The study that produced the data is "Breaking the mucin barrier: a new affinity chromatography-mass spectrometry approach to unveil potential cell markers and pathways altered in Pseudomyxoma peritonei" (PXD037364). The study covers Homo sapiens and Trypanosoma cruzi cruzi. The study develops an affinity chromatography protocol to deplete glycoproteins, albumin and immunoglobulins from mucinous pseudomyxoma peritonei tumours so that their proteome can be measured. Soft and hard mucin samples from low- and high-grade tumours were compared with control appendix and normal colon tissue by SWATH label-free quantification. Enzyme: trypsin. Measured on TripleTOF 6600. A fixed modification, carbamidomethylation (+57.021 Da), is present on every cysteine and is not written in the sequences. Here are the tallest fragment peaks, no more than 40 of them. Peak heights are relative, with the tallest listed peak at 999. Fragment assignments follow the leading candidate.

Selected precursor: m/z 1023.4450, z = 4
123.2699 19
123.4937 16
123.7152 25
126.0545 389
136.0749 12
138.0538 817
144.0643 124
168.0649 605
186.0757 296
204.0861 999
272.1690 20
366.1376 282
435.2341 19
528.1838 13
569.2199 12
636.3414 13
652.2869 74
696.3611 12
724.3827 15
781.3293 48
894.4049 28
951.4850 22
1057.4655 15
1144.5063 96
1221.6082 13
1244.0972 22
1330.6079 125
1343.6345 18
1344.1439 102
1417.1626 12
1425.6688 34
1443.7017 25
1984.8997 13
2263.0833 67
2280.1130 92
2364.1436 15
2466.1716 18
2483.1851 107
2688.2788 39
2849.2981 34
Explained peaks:
  272.1690 y(2) +PR
  435.2341 y(3) +Y
  652.2869 y(5) +GC
  781.3293 y(6) +E
  894.4049 y(7) +L
  1057.4655 y(8) +Y
  1144.5063 y(9) +S
  1330.6079 y(11) +SV
  1443.7017 y(12) +I
  636.3414 b(6)
  1425.6688 y(12)-18
  138.0538 oxonium HexNAc fragment
  144.0643 oxonium HexNAc fragment
  168.0649 oxonium HexNAc-2H2O
  186.0757 oxonium HexNAc-H2O
  204.0861 oxonium HexNAc
  366.1376 oxonium HexHexNAc
  528.1838 oxonium Hex2HexNAc
  1343.6345 Y2^2
  2280.1130 Y0
  2483.1851 Y1
  136.0749 imm(Y)
Candidate peptides:
* TINGIHSNISVSYLEGCYPR plus an N-glycan near 1810 Da; its composition is open, taking the precursor as the M+1 isotope peak, 0.90